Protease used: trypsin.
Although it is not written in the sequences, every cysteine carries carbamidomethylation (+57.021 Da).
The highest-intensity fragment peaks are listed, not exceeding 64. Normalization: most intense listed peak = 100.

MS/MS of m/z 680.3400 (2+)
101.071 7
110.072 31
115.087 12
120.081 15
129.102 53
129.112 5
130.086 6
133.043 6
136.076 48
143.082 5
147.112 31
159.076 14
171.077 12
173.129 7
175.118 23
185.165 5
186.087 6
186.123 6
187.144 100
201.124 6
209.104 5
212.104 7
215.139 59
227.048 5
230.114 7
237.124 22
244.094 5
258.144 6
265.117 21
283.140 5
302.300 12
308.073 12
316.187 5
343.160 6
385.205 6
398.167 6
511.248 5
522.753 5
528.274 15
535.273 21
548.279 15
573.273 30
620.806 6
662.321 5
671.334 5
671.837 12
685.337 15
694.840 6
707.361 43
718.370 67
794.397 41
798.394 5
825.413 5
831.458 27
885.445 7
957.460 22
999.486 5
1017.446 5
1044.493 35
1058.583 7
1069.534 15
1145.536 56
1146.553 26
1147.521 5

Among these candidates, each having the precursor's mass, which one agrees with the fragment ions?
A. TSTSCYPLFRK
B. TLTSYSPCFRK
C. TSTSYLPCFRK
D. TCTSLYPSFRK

Final answer: B, TLTSYSPCFRK. Matching b and y ions: 1 for A, 10 for B, 2 for C and 1 for D.

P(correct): 0.99
Assigned peaks:
mz,ion
120.081,immonium F
129.102,y1-H2O
129.112,immonium R
130.086,y1-NH3
133.043,immonium C(cam)
136.076,immonium Y
147.112,y1
187.144,a2
215.139,b2
316.187,b3
385.205,b4-H2O
522.753,y8^2+
573.273,y9^2+
620.806,y10-H2O^2+
671.334,prec-H2O^2+
707.361,y5
794.397,y6
957.460,y7
1044.493,y8
1145.536,y9